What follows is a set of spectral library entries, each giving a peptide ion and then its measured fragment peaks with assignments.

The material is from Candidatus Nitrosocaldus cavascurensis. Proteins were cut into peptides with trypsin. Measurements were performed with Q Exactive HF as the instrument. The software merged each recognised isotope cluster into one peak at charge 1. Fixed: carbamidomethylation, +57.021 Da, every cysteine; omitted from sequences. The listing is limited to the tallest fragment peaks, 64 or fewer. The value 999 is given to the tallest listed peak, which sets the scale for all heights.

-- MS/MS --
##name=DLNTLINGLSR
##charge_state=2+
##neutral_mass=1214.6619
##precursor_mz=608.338
86.097, 380 (immonium L/I); 91.175, 112;
91.178, 113; 101.600, 95;
115.639, 106; 120.081, 195;
131.149, 92; 132.309, 89;
135.105, 112; 136.009, 100;
147.770, 97; 152.440, 115;
158.964, 262; 181.467, 124;
201.123, 751 (a2); 209.886, 340;
209.900, 243; 210.868, 167;
216.098, 199 (internal-NT); 225.043, 138;
229.119, 289 (b2); 231.308, 131;
239.094, 342; 242.529, 106;
303.878, 167; 312.156, 136;
399.182, 121; 432.257, 132 (y4);
444.208, 178 (b4); 490.354, 115;
546.299, 505 (y5); 613.429, 106;
632.990, 107; 659.382, 999 (y6);
711.010, 110; 711.083, 101;
723.069, 106; 772.464, 428 (y7);
873.513, 353 (y8); 970.535, 171 (y9-NH3);
987.557, 275 (y9)
Conf.: near certain